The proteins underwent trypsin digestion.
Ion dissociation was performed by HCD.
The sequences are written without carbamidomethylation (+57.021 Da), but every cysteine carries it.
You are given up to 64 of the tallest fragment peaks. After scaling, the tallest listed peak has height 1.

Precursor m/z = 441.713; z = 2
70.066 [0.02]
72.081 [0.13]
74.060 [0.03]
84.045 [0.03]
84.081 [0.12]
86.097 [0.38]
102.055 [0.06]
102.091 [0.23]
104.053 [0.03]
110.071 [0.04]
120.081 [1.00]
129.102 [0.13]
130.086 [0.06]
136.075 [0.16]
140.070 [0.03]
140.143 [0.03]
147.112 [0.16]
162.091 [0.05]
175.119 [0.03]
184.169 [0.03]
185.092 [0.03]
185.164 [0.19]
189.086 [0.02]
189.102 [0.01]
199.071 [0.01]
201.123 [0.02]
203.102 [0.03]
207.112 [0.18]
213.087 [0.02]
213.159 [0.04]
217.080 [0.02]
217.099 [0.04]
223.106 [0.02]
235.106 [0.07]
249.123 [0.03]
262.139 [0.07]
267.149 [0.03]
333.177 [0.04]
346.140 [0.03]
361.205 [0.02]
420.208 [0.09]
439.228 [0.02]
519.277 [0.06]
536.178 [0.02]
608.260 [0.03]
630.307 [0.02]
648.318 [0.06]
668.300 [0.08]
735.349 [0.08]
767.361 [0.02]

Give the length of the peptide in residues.
Residue count: 8.

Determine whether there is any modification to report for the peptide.
No, none.

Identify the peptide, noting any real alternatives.
* FSEVSADK - firm

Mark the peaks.
imm V 72.081, imm E-H2O 84.045, imm K-NH3 84.081, imm E 102.055, imm F 120.081, y1-H2O 129.102, y1-NH3 130.086, y1 147.112, internal SE-CO 189.086, internal SE-H2O 199.071, a2 207.112, internal SE 217.080, b2-H2O 217.099, b2 235.106, y2 262.139, y3 333.177, b3-H2O 346.140, y4 420.208, y5 519.277, y6-H2O 630.307, y6 648.318, y7 735.349

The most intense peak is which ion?
You are looking at imm F at m/z 120.081, which corresponds to the immonium ion of phenylalanine.